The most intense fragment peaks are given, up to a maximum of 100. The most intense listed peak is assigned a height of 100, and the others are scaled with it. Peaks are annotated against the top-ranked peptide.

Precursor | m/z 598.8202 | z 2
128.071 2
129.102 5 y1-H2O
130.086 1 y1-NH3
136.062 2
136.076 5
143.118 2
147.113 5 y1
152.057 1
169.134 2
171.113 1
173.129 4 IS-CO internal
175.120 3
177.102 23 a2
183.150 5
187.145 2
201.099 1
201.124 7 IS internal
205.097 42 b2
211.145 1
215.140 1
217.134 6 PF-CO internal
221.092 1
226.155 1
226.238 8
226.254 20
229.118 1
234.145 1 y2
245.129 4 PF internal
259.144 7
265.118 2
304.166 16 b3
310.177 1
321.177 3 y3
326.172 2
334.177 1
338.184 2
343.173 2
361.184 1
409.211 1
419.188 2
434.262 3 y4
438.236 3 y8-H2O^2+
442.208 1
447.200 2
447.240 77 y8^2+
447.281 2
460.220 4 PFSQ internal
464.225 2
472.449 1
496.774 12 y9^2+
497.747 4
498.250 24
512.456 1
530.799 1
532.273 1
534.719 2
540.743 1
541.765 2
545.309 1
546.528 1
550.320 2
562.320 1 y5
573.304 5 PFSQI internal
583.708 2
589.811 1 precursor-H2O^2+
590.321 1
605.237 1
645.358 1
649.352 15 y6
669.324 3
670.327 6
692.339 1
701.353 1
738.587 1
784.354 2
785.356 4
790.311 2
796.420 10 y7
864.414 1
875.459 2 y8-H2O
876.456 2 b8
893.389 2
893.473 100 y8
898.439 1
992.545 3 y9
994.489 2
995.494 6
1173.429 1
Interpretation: GFVPFSQISSK
Probability: 99%
Other possibilities: none
Calculated mass: 1195.6237 Da | Bonds covered: 9 of 10 | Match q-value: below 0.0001 | Precursor neutral mass: 1195.626 Da

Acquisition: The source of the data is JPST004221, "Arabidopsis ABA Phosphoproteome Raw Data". Biological source: Arabidopsis thaliana. Conditions of this sample: strain: Col-0; genotype: wild type; material: shoot; treatment: abscisic acid (ABA); dose: 50 µM; time: 90 min; extract: phosphopeptide enrichment (HAMMOC). The protease used was trypsin. Precursors were fragmented using HCD; instrument: Q Exactive.